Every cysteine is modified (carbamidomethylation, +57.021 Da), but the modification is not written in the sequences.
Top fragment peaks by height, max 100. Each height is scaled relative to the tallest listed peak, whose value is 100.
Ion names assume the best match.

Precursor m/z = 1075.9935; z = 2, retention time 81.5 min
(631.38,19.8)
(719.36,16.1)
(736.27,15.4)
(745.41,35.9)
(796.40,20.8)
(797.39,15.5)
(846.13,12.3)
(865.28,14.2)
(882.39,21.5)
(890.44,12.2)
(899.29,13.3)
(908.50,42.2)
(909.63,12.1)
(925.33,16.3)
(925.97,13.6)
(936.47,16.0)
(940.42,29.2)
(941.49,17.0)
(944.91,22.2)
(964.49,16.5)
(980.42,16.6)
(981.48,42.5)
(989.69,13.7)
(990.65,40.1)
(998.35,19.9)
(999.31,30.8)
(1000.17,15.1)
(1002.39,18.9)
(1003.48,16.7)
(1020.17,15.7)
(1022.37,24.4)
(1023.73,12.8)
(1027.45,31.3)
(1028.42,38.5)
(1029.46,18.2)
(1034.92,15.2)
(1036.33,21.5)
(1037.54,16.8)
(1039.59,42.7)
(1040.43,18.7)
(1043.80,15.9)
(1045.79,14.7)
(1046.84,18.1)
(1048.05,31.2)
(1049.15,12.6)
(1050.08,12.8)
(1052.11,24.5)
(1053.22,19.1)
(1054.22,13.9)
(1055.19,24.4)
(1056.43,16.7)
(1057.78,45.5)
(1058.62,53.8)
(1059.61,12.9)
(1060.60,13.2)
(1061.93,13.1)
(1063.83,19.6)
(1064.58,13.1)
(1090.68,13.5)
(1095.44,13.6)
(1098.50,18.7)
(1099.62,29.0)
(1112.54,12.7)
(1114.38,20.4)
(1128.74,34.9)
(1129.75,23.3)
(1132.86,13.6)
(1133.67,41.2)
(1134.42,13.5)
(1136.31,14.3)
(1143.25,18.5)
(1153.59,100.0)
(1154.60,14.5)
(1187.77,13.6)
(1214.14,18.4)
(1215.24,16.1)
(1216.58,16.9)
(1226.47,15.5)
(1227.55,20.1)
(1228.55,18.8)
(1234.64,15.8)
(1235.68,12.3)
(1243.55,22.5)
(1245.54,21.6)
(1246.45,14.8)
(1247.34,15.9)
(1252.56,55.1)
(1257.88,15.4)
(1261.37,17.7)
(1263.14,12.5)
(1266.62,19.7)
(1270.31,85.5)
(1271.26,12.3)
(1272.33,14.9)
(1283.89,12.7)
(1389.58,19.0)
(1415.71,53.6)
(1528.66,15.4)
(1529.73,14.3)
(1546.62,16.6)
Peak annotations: 1153.59 is y10; 1252.56 is y11; 1415.71 is y12; 1039.59 is y9; 981.48 is b8-NH3; 908.50 is y8; 745.41 is y7; 1243.55 is b10; 882.39 is b7-NH3; 631.38 is y6; 1389.58 is b11-NH3; 1040.43 is y9 13C; 980.42 is b8-H2O; 719.36 is b6-NH3; 1234.64 is y11-H2O; 736.27 is b6; 1154.60 is y10 13C; 1095.44 is b9-NH3; 1112.54 is b9; 1235.68 is y11-H2O 13C; 890.44 is y8-H2O; 909.63 is y8 13C
Proposed peptide: VYNNNMYVNMYNTGNIAR (prob. 99%)
Modifications: none
Chemical formula: C92H139N27O29S2
Theoretical neutral mass: 2149.9673 Da
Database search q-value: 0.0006
Source protein: Olfactomedin-4 (OLFM4, Q6UX06)
Specificity: one end was not made by the enzyme

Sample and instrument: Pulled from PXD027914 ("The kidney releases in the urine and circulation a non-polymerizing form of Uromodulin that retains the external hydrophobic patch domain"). The sample was sourced from Homo sapiens. Cleavage enzyme: trypsin. Fragmentation by CID. Fragment masses are of low resolution, good to about 0.5 m/z.